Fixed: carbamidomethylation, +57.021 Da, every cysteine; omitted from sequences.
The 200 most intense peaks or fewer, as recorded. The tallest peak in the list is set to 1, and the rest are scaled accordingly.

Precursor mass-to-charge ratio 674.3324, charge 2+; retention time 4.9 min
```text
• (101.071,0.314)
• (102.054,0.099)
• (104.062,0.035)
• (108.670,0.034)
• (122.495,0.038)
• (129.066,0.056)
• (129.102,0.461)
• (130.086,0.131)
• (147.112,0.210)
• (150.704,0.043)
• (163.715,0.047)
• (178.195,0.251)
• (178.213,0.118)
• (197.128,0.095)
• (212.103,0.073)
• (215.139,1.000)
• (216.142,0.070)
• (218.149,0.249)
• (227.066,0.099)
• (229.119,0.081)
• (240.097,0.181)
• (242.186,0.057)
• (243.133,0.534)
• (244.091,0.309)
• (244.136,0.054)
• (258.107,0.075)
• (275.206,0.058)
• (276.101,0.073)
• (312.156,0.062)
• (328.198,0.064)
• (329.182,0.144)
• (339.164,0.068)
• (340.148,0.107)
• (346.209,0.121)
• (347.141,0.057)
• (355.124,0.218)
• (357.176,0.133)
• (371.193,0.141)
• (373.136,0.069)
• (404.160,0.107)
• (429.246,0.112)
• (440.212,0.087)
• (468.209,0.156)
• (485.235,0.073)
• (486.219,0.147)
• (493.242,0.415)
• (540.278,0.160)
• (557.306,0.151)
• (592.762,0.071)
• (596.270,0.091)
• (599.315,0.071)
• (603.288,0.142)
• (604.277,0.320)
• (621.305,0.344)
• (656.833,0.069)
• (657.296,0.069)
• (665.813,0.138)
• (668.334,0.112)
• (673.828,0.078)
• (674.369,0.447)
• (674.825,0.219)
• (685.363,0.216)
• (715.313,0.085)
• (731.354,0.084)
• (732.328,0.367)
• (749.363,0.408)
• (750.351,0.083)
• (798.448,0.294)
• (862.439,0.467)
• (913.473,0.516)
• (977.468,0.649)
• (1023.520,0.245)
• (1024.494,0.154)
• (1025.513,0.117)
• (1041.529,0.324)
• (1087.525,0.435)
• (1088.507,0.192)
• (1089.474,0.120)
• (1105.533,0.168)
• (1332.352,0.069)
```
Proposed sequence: LEQDLQQM(+15.99)QAK
Conf.: 99%
Other possibilities: none
Modifications: oxidation on M8 | Stretches of unproven order: L1-E2
Fragment assignments:
mz,ion
215.139,a(2)
977.468,y(8)
243.133,b(2)
913.473,y(8)-CH4SO
862.439,y(7)
129.102,y(1)-H2O
1087.525,y(9)-H2O
493.242,y(4)
749.363,y(6)
732.328,y(6)-NH3
621.305,y(5)
1041.529,y(9)-CH4SO
604.277,y(5)-NH3
101.071,Q immonium
244.091,int. QD
798.448,y(7)-CH4SO
218.149,y(2)
355.124,int. EQD-H2O
685.363,y(6)-CH4SO
147.112,y(1)
1088.507,y(9)-NH3
240.097,int. EQ-H2O
1105.533,y(9)
468.209,b(4)-H2O
557.306,y(5)-CH4SO
486.219,b(4)
329.182,y(3)-NH3
371.193,b(3)
665.813,parent-NH3^2+
357.176,int. QDL
130.086,y(1)-NH3
346.209,y(3)
429.246,y(4)-CH4SO
404.160,int. QQM(+15.99)
102.054,E immonium
229.119,int. DL
258.107,int. EQ
276.101,int. QM(+15.99)
485.235,int. QDLQ
216.142,a(2) 13C
373.136,int. EQD
328.198,y(3)-H2O
347.141,int. M(+15.99)QA
244.136,b(2) 13C

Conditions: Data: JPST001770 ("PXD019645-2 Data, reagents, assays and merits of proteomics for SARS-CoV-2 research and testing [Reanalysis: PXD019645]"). The proteins had been digested by trypsin. MS instrument: Orbitrap Fusion Lumos.